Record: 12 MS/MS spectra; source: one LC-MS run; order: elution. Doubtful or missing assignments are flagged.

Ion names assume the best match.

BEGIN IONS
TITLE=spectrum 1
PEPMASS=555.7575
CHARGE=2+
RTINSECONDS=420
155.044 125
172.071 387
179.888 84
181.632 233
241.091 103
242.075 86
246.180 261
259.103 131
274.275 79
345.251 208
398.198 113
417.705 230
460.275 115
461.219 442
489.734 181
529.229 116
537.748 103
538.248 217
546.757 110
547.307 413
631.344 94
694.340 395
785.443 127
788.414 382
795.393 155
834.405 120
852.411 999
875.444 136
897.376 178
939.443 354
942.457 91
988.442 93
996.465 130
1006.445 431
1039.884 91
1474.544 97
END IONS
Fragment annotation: no ion series assigned
Best candidate: no reliable match

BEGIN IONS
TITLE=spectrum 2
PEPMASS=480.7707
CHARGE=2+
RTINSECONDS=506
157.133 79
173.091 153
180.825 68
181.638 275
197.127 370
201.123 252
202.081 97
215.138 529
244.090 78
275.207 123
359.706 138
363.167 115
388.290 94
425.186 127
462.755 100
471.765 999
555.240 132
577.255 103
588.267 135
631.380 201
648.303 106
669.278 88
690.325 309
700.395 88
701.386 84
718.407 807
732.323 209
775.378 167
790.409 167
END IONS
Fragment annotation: no ion series assigned
Best candidate: none found

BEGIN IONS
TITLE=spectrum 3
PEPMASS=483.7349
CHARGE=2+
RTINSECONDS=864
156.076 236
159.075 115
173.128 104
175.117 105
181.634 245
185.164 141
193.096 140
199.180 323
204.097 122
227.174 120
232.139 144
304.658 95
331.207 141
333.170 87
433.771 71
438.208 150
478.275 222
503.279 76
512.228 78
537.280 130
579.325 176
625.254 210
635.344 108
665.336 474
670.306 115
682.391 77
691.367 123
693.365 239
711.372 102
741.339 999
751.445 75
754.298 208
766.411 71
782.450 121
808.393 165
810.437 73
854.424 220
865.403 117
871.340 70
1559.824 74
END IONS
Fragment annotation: no ion series assigned
Best candidate: no reliable match

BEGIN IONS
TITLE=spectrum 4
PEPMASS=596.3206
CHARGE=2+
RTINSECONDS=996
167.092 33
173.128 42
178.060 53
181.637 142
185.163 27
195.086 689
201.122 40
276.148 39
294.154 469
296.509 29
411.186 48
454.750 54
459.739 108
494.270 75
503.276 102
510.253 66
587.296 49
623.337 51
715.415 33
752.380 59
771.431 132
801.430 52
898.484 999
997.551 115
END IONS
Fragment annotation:
* 801.430 = y7
* 898.484 = y8
* 997.551 = y9
* 195.086 = b2
* 294.154 = b3
* 276.148 = b3-H2O
* 167.092 = a2
* 411.186 = int(PPTD)
* 510.253 = int(PPTDV)
* 623.337 = int(PPTDVI)
Best candidate: GHVPPTDVIEK (prob. 0.90)

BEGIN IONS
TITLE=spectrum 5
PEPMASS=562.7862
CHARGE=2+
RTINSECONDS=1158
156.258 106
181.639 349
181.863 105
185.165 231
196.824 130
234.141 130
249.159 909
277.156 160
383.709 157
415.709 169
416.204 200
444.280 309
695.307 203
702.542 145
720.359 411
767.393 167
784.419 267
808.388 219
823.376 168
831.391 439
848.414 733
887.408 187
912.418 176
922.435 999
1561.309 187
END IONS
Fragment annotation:
* 234.141 = y2
* 444.280 = y4
* 720.359 = y6
* 848.414 = y7
* 277.156 = b2
* 784.419 = y7-CH4SO
* 831.391 = y7-NH3
* 415.709 = y7-H2O²⁺
* 416.204 = y7-NH3²⁺
* 249.159 = a2
Best candidate: YLQEM[+15.9949]PLSK (prob. 0.85)

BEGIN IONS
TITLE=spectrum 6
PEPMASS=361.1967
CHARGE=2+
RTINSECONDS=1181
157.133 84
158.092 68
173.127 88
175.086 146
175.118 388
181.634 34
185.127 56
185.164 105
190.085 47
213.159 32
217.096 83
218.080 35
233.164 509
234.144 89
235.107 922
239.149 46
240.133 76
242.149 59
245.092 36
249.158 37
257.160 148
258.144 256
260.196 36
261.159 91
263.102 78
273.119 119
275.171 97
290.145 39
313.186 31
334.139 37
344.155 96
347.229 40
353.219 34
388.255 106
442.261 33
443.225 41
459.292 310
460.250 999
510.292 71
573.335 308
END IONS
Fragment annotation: no ion series assigned
Best candidate: unknown

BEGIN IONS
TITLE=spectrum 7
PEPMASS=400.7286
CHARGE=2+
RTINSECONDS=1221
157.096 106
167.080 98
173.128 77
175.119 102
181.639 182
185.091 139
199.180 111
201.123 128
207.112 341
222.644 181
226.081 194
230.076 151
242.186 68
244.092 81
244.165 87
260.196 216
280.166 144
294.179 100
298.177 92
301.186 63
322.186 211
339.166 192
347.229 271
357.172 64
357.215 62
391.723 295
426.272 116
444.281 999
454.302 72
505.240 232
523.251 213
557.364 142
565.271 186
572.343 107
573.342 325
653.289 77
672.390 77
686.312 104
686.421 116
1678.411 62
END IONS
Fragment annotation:
* 260.196 = y2
* 444.281 = y4
* 222.644 = y4²⁺
* 557.364 = y5
* 244.092 = b3
* 357.172 = b4
* 242.186 = y2-H2O
* 426.272 = y4-H2O
* 226.081 = b3-H2O
* 339.166 = b4-H2O
* 523.251 = b6-H2O
* 391.723 = parent-H2O²⁺
* 157.096 = int(SP-CO)
* 167.080 = int(SP-H2O)
* 173.128 = int(LS-CO)
* 185.091 = int(SP)
* 201.123 = int(LS)
* 280.166 = int(LSP-H2O)
* 298.177 = int(LSP)
Best candidate: GGELSPIK (prob. 0.50); or GGELPSIK (prob. 0.10)

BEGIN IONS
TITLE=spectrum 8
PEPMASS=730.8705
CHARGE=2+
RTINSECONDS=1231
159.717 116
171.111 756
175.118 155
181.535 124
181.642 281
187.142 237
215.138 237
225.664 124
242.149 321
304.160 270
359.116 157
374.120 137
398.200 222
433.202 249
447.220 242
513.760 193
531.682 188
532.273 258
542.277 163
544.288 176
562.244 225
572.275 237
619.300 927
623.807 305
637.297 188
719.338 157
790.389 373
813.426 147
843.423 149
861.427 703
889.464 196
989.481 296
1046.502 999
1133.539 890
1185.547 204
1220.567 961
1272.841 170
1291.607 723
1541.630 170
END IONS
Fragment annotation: no ion series assigned
Best candidate: none found

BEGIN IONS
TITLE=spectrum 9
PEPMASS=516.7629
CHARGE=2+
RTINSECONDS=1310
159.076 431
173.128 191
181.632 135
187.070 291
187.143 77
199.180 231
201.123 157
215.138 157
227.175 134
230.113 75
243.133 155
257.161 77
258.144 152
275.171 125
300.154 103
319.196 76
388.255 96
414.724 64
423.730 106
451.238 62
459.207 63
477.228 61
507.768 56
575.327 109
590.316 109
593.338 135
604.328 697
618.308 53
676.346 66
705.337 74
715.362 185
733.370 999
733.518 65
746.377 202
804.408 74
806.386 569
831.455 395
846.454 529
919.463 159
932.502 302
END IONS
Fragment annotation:
* 275.171 = y2
* 388.255 = y3
* 604.328 = y5
* 733.370 = y6
* 846.454 = y7
* 423.730 = y7²⁺
* 187.070 = b2
* 300.154 = b3
* 257.161 = y2-H2O
* 258.144 = y2-NH3
* 715.362 = y6-H2O
* 414.724 = y7-H2O²⁺
* 159.076 = a2
* 215.138 = int(LE-CO)
* 243.133 = int(LE)
* 459.207 = int(LESE)
Best candidate: DALESEIQK (prob. 0.80)

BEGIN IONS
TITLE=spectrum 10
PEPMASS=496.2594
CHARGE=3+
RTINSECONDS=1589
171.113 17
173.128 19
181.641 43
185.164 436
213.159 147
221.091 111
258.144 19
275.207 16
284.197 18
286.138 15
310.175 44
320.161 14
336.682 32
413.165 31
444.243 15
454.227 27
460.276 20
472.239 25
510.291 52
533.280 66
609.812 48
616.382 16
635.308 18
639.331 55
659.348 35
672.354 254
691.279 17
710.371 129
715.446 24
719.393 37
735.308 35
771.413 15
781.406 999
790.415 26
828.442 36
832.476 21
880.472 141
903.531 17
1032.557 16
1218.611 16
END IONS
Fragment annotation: no ion series assigned
Best candidate: no peptide assigned

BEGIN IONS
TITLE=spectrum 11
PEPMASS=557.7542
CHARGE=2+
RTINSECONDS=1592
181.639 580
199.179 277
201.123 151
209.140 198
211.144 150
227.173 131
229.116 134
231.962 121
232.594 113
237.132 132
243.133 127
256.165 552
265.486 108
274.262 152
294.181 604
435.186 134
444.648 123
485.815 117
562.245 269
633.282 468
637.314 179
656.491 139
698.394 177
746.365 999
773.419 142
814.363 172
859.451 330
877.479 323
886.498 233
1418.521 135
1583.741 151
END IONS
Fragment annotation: no ion series assigned
Best candidate: unidentified
Several fragments fit a peptide of similar m/z: AALILADNDAK [z=2] - b3 256.165, y5 562.245, y6 633.282, y7 746.365, y8 859.451

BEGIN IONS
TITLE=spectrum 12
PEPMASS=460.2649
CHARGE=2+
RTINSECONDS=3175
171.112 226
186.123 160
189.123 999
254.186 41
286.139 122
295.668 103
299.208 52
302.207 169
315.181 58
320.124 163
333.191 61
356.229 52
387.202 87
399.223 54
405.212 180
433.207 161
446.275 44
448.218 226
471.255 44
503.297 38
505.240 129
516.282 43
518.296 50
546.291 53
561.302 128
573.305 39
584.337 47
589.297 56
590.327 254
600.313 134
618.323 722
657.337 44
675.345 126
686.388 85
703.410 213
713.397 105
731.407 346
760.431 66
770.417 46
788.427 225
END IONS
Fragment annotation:
* 433.207 = y3
* 546.291 = y4
* 788.427 = y6-H2O
* 356.229 = b3-H2O
Best candidate: IFLLEER (prob. 0.35); or LFLLEER (prob. 0.10)

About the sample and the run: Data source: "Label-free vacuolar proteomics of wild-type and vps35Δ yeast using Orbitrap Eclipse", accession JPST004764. Sample: Saccharomyces cerevisiae. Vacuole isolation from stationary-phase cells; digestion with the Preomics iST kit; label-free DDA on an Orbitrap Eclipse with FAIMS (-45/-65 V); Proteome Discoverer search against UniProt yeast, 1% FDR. Sample conditions: strain: BY4741; material: isolated vacuoles; genotype: wild type; time: stationary phase. The digesting enzyme was trypsin. The measurements used Orbitrap Eclipse as the mass spectrometer and HCD for fragmentation.